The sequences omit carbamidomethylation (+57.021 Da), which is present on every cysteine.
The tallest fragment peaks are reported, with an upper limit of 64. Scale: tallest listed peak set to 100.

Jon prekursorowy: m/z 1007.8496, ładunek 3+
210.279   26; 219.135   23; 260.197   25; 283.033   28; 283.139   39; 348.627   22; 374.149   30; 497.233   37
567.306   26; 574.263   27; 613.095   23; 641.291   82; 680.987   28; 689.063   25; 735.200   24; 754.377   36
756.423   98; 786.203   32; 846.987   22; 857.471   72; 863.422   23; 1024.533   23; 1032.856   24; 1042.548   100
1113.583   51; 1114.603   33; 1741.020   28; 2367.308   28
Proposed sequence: VNCLSPGNVLTPLWEDLAGQTPDAAAAIK, probability 0.90
Mods: only the fixed ones
Chemical formula: C133H213N35O43S
Theoretical neutral mass: 3020.5277 Da
Intensity explained: 56%
Backbone bonds with an ion: 7 of 28
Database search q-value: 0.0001
Protein's organism: Sparus aurata
Stretches of unproven order: V1-C3, L4-S5, P6-L17, G19-Q20, P22-A27, I28-K29
Peak identities: 260.197 y2 | 374.149 b3 | 497.233 internal PDAAAA | 574.263 b5 | 641.291 internal PLWED | 754.377 internal PLWEDL | 756.423 y8 | 857.471 y9 | 1024.533 y11-H2O | 1042.548 y11 | 1113.583 y12

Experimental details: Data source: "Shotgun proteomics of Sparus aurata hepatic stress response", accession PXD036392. The sample originates from Sparus aurata. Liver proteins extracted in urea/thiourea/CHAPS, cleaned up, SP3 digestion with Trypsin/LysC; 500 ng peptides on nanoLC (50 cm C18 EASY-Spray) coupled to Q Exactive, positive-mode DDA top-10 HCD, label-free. Sample conditions: material: liver; trial: net handling; time: 45 days. Digestion: trypsin. Instrument | Q Exactive.